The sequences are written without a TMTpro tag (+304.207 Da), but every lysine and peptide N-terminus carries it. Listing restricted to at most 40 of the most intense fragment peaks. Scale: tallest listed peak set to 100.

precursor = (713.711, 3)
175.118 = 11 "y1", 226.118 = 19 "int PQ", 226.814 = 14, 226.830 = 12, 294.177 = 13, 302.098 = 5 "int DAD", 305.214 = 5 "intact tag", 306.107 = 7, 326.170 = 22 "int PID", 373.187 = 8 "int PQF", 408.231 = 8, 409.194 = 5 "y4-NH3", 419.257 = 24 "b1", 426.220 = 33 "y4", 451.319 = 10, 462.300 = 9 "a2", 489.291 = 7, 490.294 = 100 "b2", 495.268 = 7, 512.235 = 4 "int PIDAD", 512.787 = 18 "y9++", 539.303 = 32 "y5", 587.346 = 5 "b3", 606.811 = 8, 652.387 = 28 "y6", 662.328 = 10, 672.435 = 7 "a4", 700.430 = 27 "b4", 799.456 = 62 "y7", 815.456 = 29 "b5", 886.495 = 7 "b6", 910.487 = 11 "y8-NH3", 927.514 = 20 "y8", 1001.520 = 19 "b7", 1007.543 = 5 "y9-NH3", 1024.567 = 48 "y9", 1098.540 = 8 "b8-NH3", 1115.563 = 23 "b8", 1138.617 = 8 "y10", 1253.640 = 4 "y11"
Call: NAPIDADNPQFLLGGHR
Confidence: secure
PTMs: only the fixed ones; Molecular formula: C88[13C]7H148N26[15N]2O28; Theoretical neutral mass: 2138.1193 Da; Explained intensity: 86%; Backbone bonds with an ion: 14 of 16; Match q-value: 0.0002; Protein: Zinc carboxypeptidase-related protein (Bd2418, Q6MKH4); Species: Bdellovibrio bacteriovorus; Observed mass: 2138.111 Da

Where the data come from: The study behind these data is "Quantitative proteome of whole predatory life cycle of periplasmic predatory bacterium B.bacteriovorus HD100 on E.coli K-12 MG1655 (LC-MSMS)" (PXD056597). Species sampled: Bdellovibrio bacteriovorus HD100. Conditions of this sample: strain: HD100 and K-12 MG1655; material: cell pellet; genotype: wild type; medium: Ca/HEPES buffer. The digest was prepared with trypsin. The experiment used Orbitrap Fusion Lumos as its mass spectrometer.